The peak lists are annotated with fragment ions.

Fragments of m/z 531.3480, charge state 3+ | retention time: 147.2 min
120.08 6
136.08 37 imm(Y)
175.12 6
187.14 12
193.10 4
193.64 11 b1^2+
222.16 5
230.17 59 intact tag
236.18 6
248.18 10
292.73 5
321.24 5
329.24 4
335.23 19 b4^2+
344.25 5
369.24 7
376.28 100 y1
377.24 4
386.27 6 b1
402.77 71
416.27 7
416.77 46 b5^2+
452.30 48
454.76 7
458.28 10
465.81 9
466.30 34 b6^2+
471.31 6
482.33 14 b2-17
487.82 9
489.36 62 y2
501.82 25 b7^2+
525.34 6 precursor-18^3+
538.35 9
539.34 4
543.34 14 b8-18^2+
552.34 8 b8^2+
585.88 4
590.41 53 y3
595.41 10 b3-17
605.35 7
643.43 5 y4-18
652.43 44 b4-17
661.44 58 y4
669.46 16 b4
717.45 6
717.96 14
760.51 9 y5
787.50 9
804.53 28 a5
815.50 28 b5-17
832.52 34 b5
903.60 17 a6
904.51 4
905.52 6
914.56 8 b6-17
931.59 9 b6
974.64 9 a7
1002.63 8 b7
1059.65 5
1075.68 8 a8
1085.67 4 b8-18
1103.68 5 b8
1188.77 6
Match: [TMT6plex]-RLLGYVATLK[TMT6plex] (99%)
Mods: a TMT 6/10/11-plex tag on the N-terminus and a TMT 6/10/11-plex tag on K10; Formula: C69[13C]8H132N16[15N]2O17; Theoretical neutral mass: 1591.0227 Da; Explained intensity: 71%; Cleavages seen: 7 of 9; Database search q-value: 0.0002; Source protein: Cold shock domain-containing protein E1 (CSDE1, O75534); Neutral mass: 1591.022 Da; Residues the ladder does not order: L2-G4

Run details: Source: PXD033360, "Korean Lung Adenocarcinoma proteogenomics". The biological material was derived from Homo sapiens. Conditions of this sample: material: lung tissue; clinical group: never-smoker lung adenocarcinoma without EGFR or ALK alteration; extract: tryptic peptides, high-pH reversed-phase fraction, global proteome; fraction: 9. Digestion was done with trypsin. For these measurements the instrument was Q Exactive and fragmentation was done by HCD.